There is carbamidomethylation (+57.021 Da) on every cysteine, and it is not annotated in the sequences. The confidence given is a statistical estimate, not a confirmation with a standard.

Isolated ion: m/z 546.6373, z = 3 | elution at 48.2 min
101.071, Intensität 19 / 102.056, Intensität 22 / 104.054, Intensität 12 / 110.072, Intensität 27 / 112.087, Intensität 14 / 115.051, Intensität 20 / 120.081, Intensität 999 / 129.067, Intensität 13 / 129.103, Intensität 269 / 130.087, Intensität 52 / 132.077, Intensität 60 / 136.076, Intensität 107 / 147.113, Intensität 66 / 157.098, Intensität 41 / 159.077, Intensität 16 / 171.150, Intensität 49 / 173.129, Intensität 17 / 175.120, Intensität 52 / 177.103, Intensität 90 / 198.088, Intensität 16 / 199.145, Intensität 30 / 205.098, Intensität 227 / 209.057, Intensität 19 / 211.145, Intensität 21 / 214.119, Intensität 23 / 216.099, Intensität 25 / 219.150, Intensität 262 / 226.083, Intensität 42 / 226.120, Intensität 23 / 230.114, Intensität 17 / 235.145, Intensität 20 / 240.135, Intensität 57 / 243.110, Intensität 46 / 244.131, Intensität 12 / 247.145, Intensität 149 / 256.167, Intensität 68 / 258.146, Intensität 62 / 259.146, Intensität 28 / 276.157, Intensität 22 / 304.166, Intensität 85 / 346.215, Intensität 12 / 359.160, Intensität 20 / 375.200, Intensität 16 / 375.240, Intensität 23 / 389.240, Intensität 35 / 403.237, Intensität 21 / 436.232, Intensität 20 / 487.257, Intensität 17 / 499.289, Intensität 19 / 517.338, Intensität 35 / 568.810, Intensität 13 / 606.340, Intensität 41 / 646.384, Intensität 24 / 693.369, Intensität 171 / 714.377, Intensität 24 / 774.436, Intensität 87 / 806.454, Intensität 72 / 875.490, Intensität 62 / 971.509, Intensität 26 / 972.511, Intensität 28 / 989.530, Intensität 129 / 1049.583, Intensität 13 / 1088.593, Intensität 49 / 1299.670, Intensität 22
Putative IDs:
1) FGVVFVNTGAEKLEK | 0.99
Modifications: none; Molecular formula: C76H120N18O22; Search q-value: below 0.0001; From protein: Thioredoxin reductase (HMPREF9195_02121, A0AA87TE86); Protein positions: 74-88; Order not shown by the fragments: F1-G2, G9-A10
Peak labels: 101.071: internal GA-CO, 102.056: imm(E), 120.081: imm(F), 129.067: internal GA, 129.103: y1-H2O, 130.087: y1-NH3, 147.113: y1, 157.098: internal GV, 159.077: internal TG, 171.150: internal VV-CO, 177.103: a2, 198.088: internal NT-H2O, 199.145: internal VV, 205.098: b2, 214.119: internal VN, 216.099: internal NT, 219.150: internal VF-CO, 230.114: internal TGA, 247.145: internal VF, 256.167: internal GVV, 258.146: y2-H2O, 276.157: y2, 304.166: b3, 346.215: internal VVF, 359.160: internal TGAE, 375.240: a4, 389.240: y3, 403.237: b4, 517.338: y4, 646.384: y5, 774.436: y7, 875.490: y8, 971.509: y9-H2O, 972.511: y9-NH3, 989.530: y9, 1088.593: y10
Further peaks fit a co-eluting peptide: NQVYSDKLSGLFNR [z=3] - 175.120: y1, 243.110: b2, 436.232: y3, 606.340: y5, 693.369: y6, 806.454: y7, 1049.583: y9, 1299.670: y11

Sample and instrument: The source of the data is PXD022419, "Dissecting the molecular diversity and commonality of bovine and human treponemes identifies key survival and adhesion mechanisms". Recorded for this sample: material: cell pellet. Digestion enzyme: trypsin. Data were collected on Q Exactive.